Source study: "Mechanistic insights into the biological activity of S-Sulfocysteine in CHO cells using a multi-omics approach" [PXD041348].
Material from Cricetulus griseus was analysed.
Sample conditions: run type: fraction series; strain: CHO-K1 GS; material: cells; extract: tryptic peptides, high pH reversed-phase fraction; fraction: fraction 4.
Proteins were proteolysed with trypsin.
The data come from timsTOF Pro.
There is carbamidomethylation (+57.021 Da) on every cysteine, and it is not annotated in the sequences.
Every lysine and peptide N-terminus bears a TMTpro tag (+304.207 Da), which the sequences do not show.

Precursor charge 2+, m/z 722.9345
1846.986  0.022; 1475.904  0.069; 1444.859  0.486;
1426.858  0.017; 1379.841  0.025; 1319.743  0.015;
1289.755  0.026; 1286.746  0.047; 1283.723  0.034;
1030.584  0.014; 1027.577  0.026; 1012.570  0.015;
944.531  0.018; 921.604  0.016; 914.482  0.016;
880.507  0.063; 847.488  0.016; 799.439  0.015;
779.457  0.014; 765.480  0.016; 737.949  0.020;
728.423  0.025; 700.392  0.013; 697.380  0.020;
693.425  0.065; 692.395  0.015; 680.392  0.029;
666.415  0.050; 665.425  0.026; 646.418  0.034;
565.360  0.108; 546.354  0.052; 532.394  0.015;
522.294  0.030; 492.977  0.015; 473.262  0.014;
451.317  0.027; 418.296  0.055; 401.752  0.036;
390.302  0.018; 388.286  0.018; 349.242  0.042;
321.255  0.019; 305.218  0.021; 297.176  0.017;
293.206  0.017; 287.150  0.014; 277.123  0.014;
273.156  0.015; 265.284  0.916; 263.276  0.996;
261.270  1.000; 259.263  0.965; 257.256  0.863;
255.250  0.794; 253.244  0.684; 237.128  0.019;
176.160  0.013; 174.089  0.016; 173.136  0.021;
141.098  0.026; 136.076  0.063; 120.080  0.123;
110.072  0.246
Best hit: IFTVDNK
Posterior probability: 90%
Chemical formula: C54[13C]14H111N11[15N]4O18; Monoisotopic mass: 1443.8583 Da; Precursor mass error: -2.6 ppm; Share of listed intensity explained: 12%; Backbone bonds with an ion: 6 of 6; Measured neutral mass: 1443.854 Da
Ion assignments: immonium F = 120.080, a1 = 390.302, b1 = 418.296, y1 = 451.317, b2 = 565.360, b3 = 666.415, y3 = 680.392, b4 = 765.480, y4 = 779.457, b5 = 880.507, y6 = 1027.577, p = 1444.859